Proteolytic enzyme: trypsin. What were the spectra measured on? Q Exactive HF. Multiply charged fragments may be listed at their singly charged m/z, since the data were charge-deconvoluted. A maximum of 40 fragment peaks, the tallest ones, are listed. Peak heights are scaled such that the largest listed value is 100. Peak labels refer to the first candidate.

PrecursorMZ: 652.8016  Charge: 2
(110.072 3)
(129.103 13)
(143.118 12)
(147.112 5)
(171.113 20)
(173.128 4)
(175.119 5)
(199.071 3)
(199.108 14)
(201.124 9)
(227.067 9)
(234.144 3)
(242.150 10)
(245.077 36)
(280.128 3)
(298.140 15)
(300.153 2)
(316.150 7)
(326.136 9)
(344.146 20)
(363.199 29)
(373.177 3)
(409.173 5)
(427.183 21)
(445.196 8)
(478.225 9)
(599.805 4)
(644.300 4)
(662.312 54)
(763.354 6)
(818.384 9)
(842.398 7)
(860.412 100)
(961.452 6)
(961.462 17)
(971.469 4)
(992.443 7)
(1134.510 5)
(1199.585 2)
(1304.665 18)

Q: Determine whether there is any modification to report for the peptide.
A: No modifications to list.

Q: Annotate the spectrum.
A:
175.119 y1 +R
363.199 y3 +ST
478.225 y4 +D
662.312 y6 +PS
763.354 y7 +T
860.412 y8 +P
961.462 y9 +T
245.077 b2 +ED
344.146 b3 +V
445.196 b4 +T
373.177 y7-H2O++
842.398 y8-H2O
227.067 b2-H2O
326.136 b3-H2O
427.183 b4-H2O
316.150 a3
171.113 internal-TP-CO
173.128 internal-VT-CO
199.108 internal-TP
201.124 internal-VT

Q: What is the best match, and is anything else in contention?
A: EDVTPTPSDSTR
Match confidence: secure

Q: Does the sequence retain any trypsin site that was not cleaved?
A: It has none.

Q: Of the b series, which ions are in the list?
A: b2, b3 and b4.

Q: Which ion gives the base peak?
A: The identity of the m/z 860.412 peak is y8: the last 8 residues (PTPSDSTR), charge 1+.

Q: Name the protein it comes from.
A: 40S ribosomal protein S14 (BJF96_g1594, A0A2J8EM92), residues 130 to 141.